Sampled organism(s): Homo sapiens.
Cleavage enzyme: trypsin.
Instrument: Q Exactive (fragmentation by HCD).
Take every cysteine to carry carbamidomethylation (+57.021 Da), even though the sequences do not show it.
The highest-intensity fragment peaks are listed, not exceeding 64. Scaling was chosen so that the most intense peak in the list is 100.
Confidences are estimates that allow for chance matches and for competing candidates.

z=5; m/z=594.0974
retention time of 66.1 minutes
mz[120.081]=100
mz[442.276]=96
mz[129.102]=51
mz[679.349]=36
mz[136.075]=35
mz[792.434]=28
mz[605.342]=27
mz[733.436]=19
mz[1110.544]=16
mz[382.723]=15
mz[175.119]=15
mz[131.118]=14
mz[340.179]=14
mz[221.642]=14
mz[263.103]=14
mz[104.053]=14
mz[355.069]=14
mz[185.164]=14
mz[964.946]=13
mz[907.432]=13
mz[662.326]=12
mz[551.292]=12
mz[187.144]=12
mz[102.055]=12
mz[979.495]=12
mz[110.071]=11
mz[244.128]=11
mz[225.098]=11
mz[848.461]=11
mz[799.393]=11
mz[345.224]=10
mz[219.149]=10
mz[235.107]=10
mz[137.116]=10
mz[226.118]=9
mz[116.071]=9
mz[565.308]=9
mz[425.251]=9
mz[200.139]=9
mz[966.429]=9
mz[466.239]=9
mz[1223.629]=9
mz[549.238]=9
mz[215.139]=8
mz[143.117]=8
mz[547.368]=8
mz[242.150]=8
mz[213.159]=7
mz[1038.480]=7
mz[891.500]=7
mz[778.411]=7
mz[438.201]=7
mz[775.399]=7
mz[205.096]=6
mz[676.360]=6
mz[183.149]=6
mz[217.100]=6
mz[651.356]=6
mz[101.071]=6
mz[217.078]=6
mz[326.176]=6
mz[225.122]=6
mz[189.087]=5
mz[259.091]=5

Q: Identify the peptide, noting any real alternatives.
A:
* LQSHVNIVFDSEMDKLMMDKYPGIR, 99%

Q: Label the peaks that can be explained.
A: 175.119 -> y1 +R; 345.224 -> y3 +GI; 442.276 -> y4 +P; 221.642 -> y4^2; 605.342 -> y5 +Y; 733.436 -> y6 +K; 848.461 -> y7 +D; 979.495 -> y8 +M; 1110.544 -> y9 +M; 1223.629 -> y10 +L; 676.360 -> y11^2 +K; 799.393 -> y13^2 +MD; 907.432 -> y15^2 +SE; 964.946 -> y16^2 +D; 1038.480 -> y17^2 +F; 242.150 -> b2 +LQ; 466.239 -> b4 +SH; 565.308 -> b5 +V; 679.349 -> b6 +N; 340.179 -> b6^2; 792.434 -> b7 +I; 891.500 -> b8 +V; 425.251 -> y4-NH3; 225.122 -> b2-NH3; 662.326 -> b6-NH3; 775.399 -> b7-NH3; 651.356 -> a6; 185.164 -> int IV-CO; 213.159 -> int IV; 225.098 -> int SH; 235.107 -> int FD-CO; 244.128 -> int DK; 263.103 -> int FD; 101.071 -> immonium Q; 102.055 -> immonium E; 104.053 -> immonium M; 110.071 -> immonium H; 120.081 -> immonium F; 136.075 -> immonium Y

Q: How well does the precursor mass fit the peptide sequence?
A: The expected m/z is 594.0973, making the error +0.2 ppm.

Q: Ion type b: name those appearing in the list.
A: b2, b4, b5, b6, b7 and b8.